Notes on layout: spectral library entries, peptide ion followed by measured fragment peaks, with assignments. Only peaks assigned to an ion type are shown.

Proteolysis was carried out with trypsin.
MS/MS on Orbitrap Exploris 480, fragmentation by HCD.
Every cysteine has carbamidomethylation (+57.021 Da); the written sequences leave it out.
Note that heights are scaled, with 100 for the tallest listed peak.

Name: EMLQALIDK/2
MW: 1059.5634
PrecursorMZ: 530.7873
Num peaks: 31
101.071 25 Imm-Q
102.055 18 a1
104.053 10 Imm-M
129.102 41 y1-H2O
130.086 21 y1-NH3
147.113 43 y1
157.134 6 internal AL-CO
185.128 8 internal AL
200.104 7 internal QA
201.123 13 internal ID-CO
229.118 8 internal ID
233.095 75 a2
242.149 31 internal LQ
243.080 17 b2-H2O
261.089 39 b2
262.139 67 y2
313.187 19 internal LQA
335.201 7 y6-H2O²⁺
356.164 23 b3-H2O
373.190 13 internal MLQ
375.224 44 y3
400.747 6 y7²⁺
426.272 10 internal LQAL
484.220 16 b4-H2O
488.307 33 y4
555.258 24 b5-H2O
559.344 100 y5
669.388 10 y6-H2O
670.376 63 y6-NH3
687.402 75 y6
800.487 88 y7
Posterior probability: 99%

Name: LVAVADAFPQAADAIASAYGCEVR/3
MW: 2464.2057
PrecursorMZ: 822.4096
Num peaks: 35
101.071 6 Imm-Q
120.081 13 Imm-F
136.075 9 Imm-Y
175.119 14 y1
185.130 5 internal AI
185.164 22 a2
213.159 28 b2
226.118 15 internal PQ
258.108 13 internal ADA
274.186 8 y2
284.196 30 b3
297.154 9 internal PQA
329.145 5 internal AADA
368.194 6 internal PQAA
383.265 14 b4
454.304 7 b5
483.218 39 internal PQAAD
554.256 17 internal PQAADA
563.261 8 y4
569.331 7 b6
620.280 50 y5
640.365 18 b7
783.344 71 y6
787.433 37 b8
839.893 8 y16²⁺
854.379 38 y7
941.412 89 y8
994.434 5 y9-H2O
1012.447 100 y9
1196.571 9 y11
1269.651 6 b13
1311.598 13 y12
1340.683 19 b14
1382.645 8 y13
1678.785 5 y16
Posterior probability: 99%

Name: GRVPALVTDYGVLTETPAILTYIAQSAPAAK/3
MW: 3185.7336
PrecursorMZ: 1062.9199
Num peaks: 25
129.102 14 y1-H2O
169.097 14 internal PA
200.141 12 y2-H2O
215.138 14 internal LT
282.181 16 internal PAL
386.239 100 y4
457.278 16 y5
496.309 19 internal PAILT
544.307 23 y6
672.370 31 y7
693.449 21 b7
743.410 45 y8
856.484 32 y9
909.514 16 b9
1019.551 41 y10
1072.587 22 b10
1120.608 54 y11
1129.612 20 b11
1228.668 51 b12
1233.674 51 y12
1341.772 27 b13
1514.858 67 y15
1571.820 19 b15
1672.896 30 b16
1744.915 15 y17
Posterior probability: 99%

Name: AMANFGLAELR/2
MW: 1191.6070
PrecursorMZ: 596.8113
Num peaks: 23
102.055 5 Imm-E
104.053 9 Imm-M
120.081 28 Imm-F
157.133 6 internal LA-CO
158.093 6 y1-NH3
175.090 71 a2
175.118 17 y1
185.129 5 internal LA
186.087 16 internal AN
203.084 60 b2
274.122 12 b3
288.203 19 y2
333.154 6 internal ANF
388.163 7 b4
417.245 9 y3
488.282 29 y4
535.231 6 b5
601.367 17 y5
658.387 100 y6
805.456 51 y7
919.498 51 y8
973.505 15 y9-NH3
990.534 75 y9
Posterior probability: 99%